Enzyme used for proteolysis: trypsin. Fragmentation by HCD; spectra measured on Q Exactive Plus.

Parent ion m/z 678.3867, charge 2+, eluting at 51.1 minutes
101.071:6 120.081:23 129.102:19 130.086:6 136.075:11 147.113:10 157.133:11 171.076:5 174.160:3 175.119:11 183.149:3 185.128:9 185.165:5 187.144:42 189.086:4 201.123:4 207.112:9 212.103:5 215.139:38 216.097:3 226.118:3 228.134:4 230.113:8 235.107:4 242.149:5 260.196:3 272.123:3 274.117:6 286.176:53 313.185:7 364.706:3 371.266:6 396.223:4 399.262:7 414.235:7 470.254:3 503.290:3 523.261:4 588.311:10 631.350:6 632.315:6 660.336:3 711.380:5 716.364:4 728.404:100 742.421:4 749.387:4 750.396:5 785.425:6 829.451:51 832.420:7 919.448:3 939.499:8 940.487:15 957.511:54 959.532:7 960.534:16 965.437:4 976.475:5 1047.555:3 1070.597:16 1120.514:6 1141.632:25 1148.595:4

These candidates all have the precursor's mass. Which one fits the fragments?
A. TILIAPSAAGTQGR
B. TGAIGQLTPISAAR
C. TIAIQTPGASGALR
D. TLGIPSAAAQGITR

The answer is C, TIAIQTPGASGALR. Compare the matched b and y ions: 4 for A, 3 for B, 12 for C and 3 for D.

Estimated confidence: secure
Fragment ions: y8 728.404, y10 957.511, b3 286.176, y9 829.451, a2 187.144, b2 215.139, y12 1141.632, y11 1070.597, y10-NH3 940.487, y1 175.119, internal-IA-CO 157.133, internal-IA 185.128, y10-H2O 939.499, internal-QT 230.113, internal-AIQ 313.185, b4 399.262, internal-AIQT 414.235, y7 631.350, a4 371.266, Q immonium 101.071, internal-IQ 242.149, internal-QT-H2O 212.103, y8-NH3 711.380, internal-GAS 216.097, internal-PGA 226.118, y10-H2O++ 470.254, y8++ 364.706, y5 503.290